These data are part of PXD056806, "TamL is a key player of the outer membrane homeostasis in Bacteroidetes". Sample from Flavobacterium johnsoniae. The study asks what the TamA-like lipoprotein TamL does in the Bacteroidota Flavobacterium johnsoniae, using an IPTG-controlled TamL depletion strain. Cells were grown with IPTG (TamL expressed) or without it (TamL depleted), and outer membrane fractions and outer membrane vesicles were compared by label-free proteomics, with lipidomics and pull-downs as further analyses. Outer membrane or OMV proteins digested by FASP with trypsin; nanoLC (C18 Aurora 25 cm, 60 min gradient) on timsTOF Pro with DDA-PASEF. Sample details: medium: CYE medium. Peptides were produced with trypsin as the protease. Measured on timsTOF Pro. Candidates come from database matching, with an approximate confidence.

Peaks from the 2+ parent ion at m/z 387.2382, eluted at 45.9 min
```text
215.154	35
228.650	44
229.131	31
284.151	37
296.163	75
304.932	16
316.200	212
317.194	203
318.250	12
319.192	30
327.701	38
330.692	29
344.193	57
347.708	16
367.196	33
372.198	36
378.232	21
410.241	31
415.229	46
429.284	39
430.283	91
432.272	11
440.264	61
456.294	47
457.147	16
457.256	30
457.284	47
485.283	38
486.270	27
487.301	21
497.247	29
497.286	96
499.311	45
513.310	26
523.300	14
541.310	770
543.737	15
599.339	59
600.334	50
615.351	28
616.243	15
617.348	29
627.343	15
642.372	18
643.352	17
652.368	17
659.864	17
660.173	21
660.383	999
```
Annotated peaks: {"y2-17": 229.131, "a3": 316.200, "y3": 317.194, "y6^2": 330.692, "b3": 344.193, "p-18^2": 378.232, "a4": 429.284, "y4": 430.283, "b4": 457.284, "y5": 513.310, "y6-18": 642.372, "y6-17": 643.352, "y6": 660.383}
Putative IDs:
- LFT[Dehydrated]IAAR (prob. 85%)
Mods: dehydration on T3
Chemical formula: C37H60N10O8
Precursor error: +3.0 ppm
Bond coverage: 4 of 6